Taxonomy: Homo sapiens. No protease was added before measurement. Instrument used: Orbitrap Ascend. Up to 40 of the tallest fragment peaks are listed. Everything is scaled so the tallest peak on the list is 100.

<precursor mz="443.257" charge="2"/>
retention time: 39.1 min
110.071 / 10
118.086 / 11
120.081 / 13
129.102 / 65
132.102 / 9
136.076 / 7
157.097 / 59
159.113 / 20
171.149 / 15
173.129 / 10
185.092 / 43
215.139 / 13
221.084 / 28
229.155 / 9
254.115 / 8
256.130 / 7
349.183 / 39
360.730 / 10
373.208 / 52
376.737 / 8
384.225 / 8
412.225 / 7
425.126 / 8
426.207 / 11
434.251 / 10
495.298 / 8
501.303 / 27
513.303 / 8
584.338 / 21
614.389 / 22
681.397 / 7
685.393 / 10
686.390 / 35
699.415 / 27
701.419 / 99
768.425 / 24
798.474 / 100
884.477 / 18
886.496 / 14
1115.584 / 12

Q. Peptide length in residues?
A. 9 residues in total.

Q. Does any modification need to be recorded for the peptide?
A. No modification to report.

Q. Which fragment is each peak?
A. 798.474 (y8); 701.419 (y7); 157.097 (a2); 373.208 (y4); 185.092 (b2); 501.303 (y5); 768.425 (b8); 614.389 (y6); 118.086 (y1); 434.251 (precursor-H2O++); 254.115 (b3-H2O); 384.225 (int KPSA); 513.303 (b5); 495.298 (b5-H2O); 256.130 (int PSA)

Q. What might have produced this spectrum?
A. SPSLKPSAV
Chance of being right: 99%

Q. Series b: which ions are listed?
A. b2, b5 and b8.

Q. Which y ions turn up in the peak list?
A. y1, y4, y5, y6, y7 and y8.

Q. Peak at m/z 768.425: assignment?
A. mz=768.425; ion=b8; description=the first 8 residues (SPSLKPSA), charge 1+

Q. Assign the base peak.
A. For m/z 798.474, the assignment is y8: the last 8 residues (PSLKPSAV), charge 1+.